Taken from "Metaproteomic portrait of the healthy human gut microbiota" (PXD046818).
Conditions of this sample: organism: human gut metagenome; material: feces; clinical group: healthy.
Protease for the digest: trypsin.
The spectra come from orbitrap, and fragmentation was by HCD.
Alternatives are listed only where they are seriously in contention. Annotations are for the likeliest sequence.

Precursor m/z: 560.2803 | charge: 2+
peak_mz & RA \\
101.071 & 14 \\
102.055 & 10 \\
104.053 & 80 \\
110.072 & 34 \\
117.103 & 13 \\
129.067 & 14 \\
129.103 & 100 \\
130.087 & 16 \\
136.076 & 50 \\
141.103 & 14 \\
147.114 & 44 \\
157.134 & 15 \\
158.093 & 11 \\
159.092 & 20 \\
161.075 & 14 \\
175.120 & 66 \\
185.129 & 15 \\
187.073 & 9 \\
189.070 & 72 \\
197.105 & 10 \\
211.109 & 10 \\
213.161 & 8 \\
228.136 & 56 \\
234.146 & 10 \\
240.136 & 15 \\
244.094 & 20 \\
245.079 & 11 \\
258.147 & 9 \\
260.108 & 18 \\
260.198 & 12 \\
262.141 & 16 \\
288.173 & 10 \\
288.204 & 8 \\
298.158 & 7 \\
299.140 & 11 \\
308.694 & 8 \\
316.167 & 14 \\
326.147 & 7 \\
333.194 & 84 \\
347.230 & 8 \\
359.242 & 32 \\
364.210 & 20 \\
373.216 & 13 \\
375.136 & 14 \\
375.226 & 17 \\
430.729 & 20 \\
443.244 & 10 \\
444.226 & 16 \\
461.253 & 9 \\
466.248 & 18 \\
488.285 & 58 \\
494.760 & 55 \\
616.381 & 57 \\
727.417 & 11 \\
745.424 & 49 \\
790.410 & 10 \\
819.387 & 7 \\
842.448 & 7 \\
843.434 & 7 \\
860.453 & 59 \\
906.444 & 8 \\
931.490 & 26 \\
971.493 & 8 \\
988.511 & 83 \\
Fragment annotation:
| m/z | ion |
|---|---|
| 175.120 | y(1) +R |
| 288.204 | y(2) +I |
| 359.242 | y(3) +A |
| 488.285 | y(4) +E |
| 616.381 | y(5) +K |
| 308.694 | y(5) 2+ |
| 745.424 | y(6) +E |
| 373.216 | y(6) 2+ |
| 860.453 | y(7) +D |
| 430.729 | y(7) 2+ |
| 931.490 | y(8) +A |
| 466.248 | y(8) 2+ |
| 988.511 | y(9) +G |
| 494.760 | y(9) 2+ |
| 189.070 | b(2) +MG |
| 260.108 | b(3) +A |
| 375.136 | b(4) +D |
| 158.093 | y(1)-NH3 |
| 727.417 | y(6)-H2O |
| 364.210 | y(6)-H2O 2+ |
| 842.448 | y(7)-H2O |
| 971.493 | y(9)-NH3 |
| 161.075 | a(2) |
| 101.071 | int(GA-CO) |
| 129.067 | int(GA) |
| 157.134 | int(AI-CO) |
| 185.129 | int(AI) |
| 187.073 | int(AD) |
| 240.136 | int(EK-H2O) |
| 244.094 | int(GAD) |
| 245.079 | int(DE) |
| 258.147 | int(EK) |
| 102.055 | imm. E |
| 104.053 | imm. M |
Top candidate: MGADEKEAIR
Assignment confidence: leaning, 80%
Also possible: MGADEKEALR (doubtful, 20%)
Measured neutral mass: 1118.546 Da